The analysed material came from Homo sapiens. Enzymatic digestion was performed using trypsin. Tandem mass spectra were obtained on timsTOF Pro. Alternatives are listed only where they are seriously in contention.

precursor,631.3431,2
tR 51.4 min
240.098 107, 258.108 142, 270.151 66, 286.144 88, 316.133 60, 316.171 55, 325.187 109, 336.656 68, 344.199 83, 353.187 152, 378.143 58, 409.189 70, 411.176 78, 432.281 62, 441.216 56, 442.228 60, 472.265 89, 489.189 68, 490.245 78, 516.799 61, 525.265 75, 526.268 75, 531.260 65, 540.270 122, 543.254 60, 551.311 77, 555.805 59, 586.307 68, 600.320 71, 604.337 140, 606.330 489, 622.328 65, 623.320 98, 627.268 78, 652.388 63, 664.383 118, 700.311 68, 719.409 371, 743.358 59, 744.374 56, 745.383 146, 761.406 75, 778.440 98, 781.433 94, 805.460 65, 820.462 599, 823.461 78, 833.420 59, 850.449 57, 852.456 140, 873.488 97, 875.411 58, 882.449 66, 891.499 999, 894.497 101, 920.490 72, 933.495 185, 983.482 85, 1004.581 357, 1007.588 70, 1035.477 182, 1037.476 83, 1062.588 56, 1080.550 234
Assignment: EQIATLC[Propionamide]ATLK
ID confidence: 99%
Error: -2.5 ppm
Matched intensity: 44%
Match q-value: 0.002
Protein match: Syntaxin-binding protein 1 (STXBP1, P61764)
Position in protein: 174-184
Specificity: one end was not made by the enzyme
Peak identities: y8 at 891.499 | y7 at 820.462 | y5 at 606.330 | y6 at 719.409 | y9 at 1004.581 | b3-H2O at 353.187 | b2 at 258.108 | b2-H2O at 240.098 | y8-H2O at 873.488 | b5-H2O at 525.265 | y4 at 432.281 | b4 at 442.228